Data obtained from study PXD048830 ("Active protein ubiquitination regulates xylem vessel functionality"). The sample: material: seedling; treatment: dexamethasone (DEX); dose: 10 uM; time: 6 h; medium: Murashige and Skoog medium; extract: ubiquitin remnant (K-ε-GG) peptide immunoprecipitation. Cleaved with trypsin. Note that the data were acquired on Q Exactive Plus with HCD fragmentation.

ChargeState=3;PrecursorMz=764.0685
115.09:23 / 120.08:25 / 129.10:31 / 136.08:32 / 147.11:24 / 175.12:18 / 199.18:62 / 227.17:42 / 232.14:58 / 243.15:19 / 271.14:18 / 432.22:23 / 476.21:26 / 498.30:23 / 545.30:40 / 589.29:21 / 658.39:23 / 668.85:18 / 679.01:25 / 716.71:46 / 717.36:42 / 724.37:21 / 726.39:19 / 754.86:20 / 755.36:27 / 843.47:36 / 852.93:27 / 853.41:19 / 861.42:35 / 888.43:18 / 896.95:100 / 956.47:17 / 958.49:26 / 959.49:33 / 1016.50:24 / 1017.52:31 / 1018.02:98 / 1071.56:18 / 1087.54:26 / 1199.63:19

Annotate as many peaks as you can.
- y1+ +R, 175.12
- y2+ +G, 232.14
- y4+ +AE, 432.22
- y5+ +L, 545.30
- y6+ +L, 658.39
- y8+ +NA, 843.47
- y9+ +D, 958.49
- y11+ +QI, 1199.63
- y12++ +H, 668.85
- y15++ +QQE, 861.42
- y16++ +A, 896.95
- y17++ +K[GG], 1018.02
- y17+++, 679.01
- y18+++ +I, 716.71
- b4+, 498.30
- b12++, 724.37
- y15-NH3++, 852.93
- y16-NH3++, 888.43
- a2+, 115.09
- internal LL-CO, 199.18
- internal LL, 227.17

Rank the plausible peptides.
AAIK[GG]AQQEHQIDNALLAEGR
Estimated probability: 0.99